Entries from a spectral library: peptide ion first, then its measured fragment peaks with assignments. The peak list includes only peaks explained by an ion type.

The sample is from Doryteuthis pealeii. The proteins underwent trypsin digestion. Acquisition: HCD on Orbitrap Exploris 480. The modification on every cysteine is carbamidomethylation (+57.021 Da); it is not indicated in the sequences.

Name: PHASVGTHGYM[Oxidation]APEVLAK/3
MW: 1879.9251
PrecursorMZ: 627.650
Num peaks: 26
181.11 8 int HA-CO
200.14 10 y2-H2O
207.12 23 a2
209.10 15 int HA
218.15 43 y2
227.10 22 int PE
235.12 100 b2
306.16 7 b3
326.17 19 int PEV
331.23 17 y3
422.71 9 b9(2+)
430.30 10 y4
577.76 9 b11(2+)
595.30 7 y17(3+)
595.63 8 y17(3+) 13C
613.27 12 b12(2+)
632.32 6 b7-H2O
650.33 7 b7
656.40 18 y6
726.32 16 b14(2+)
727.43 9 y7
791.92 9 y16-CH4SO(2+)
810.47 7 y8-CH4SO
823.92 7 y16(2+)
1030.56 12 y10-CH4SO
1094.56 8 y10
Confidence: confident

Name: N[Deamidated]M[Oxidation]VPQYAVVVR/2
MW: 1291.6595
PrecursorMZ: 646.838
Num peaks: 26
136.08 9 Y immonium
175.12 7 y1
198.12 3 int PQ-CO
199.07 3 b2-CH4SO
226.12 12 int PQ
246.04 13 b2-NH3
263.07 66 b2
274.19 2 y2
298.14 3 b3-CH4SO
334.14 1 a3
362.14 5 b3
373.26 4 y3
389.18 4 int PQY
457.76 3 y8-NH3(2+)
460.22 4 int PQYA
466.27 8 y8(2+)
472.32 3 y4
543.36 7 y5
559.29 5 int PQYAV
658.36 3 int PQYAVV
706.42 17 y6
817.46 3 y7-NH3
834.48 10 y7
914.51 3 y8-NH3
931.54 100 y8
1030.60 9 y9
Confidence: confident

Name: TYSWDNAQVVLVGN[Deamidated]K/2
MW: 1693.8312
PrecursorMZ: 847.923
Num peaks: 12
159.09 26 W immonium
237.12 100 a2
265.12 28 b2
319.16 36 y3
418.23 22 y4
531.31 28 y5
630.38 17 y6
729.45 14 y7
928.55 12 y9
1042.59 12 y10
1157.62 22 y11
1430.73 12 y13
Confidence: fairly confident

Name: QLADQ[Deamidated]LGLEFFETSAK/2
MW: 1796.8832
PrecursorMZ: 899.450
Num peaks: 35
187.07 29 int AD
214.16 95 a2
215.14 10 int Q[Deamidated]L-CO
218.15 17 y2
224.14 21 b2-H2O
225.12 22 b2-NH3
242.15 40 b2
243.13 10 int Q[Deamidated]L
245.08 46 int DQ[Deamidated]
277.12 13 int EF
295.18 12 b3-H2O
296.16 25 b3-NH3
300.16 14 int LAD
305.18 25 y3
313.19 21 b3
316.11 27 int ADQ[Deamidated]
406.23 44 y4
410.20 28 b4-H2O
411.19 44 b4-NH3
535.27 28 y5
539.25 18 b5-H2O
540.23 18 b5-NH3
682.34 32 y6
710.34 9 b7-NH3
829.41 40 y7
890.44 13 p-H2O(2+)
951.48 13 b9-H2O
958.45 40 y8
1071.54 19 y9
1098.55 11 b10-H2O
1128.56 100 y10
1241.64 37 y11
1370.69 15 y12
1485.71 20 y13
1556.75 31 y14
Confidence: confident

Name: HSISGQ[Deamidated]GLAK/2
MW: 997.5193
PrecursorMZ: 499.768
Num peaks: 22
110.07 100 H immonium
129.10 64 y1-H2O
130.09 31 y1-NH3
147.11 64 y1
197.10 5 a2
200.14 7 y2-H2O
201.12 3 y2-NH3
218.15 23 y2
225.10 21 b2
331.13 3 int SGQ[Deamidated]G
338.18 3 b3
388.26 9 y4
490.76 6 p-H2O(2+)
574.32 4 y6
650.29 6 b7-H2O
661.35 10 y7
668.30 13 b7
753.39 6 a8
763.37 4 b8-H2O
774.43 9 y8
781.38 5 b8
861.47 16 y9
Confidence: confident